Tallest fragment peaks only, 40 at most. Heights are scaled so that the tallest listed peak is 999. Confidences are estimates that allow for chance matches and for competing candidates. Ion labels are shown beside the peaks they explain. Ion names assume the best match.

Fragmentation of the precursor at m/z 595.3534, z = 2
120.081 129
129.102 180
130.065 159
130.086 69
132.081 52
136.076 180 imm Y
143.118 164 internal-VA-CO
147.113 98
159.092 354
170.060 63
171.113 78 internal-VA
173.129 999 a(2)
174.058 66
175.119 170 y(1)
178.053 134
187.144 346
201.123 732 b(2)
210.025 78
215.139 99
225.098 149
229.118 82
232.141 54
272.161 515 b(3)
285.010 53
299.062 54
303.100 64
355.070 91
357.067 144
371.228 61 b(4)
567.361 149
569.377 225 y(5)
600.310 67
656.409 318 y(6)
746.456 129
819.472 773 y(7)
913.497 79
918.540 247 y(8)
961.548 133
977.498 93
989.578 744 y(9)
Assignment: TVAVYSPLALR (prob. 0.99)
Molecular formula: C55H92N14O15
Calculated monoisotopic mass: 1188.6867 Da
Mass error: +4.7 ppm
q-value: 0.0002
From protein: Zygote arrest protein 1 (ZAR1, Q86SH2)
Neutral mass: 1188.692 Da
Order not shown by the fragments: T1-V2, P7-L10

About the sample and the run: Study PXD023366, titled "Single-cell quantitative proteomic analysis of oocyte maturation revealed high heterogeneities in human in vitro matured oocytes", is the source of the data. Taxonomy: Homo sapiens. Recorded for this sample: material: oocyte (single cell); time: germinal vesicle stage; treatment: none (immature). The proteins were cleaved with trypsin. Mass spectrometer: Q Exactive HF. Fragmentation method: HCD.